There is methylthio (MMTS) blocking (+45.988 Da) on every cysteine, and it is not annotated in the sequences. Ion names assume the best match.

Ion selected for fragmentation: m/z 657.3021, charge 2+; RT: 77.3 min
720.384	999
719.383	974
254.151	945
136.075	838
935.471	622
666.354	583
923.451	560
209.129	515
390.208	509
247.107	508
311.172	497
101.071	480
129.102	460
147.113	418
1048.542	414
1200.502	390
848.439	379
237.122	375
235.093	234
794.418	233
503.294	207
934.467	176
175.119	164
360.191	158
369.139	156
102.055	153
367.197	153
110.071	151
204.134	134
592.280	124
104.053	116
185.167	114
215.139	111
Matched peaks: 175.119: y1 | 390.208: y3 | 503.294: y4 | 666.354: y5 | 794.418: y6 | 923.451: y7 | 1200.502: y9 | 235.093: a2 | 101.071: imm. Q | 102.055: imm. E | 136.075: imm. Y
Ranking:
* ICQEQYLTNR, 99%
PTMs: only the fixed ones
Chemical formula: C54H88N16O18S2
Explained intensity: 34%
Bonds covered: 7 of 9
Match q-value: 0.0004
Protein: Nucleus export protein BRL1 (BRL1, P38770)
Position in protein: 342-351
Precursor neutral mass: 1312.590 Da
Order taken from the database: C2-Q3, T8-N9

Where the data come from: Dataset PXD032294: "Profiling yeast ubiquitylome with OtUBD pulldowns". Taxon: Saccharomyces cerevisiae. Sample conditions: material: whole cell lysate, affinity pulldown eluate; medium: YPD; time: mid-exponential phase. Proteins were digested with trypsin. Acquired on Q Exactive.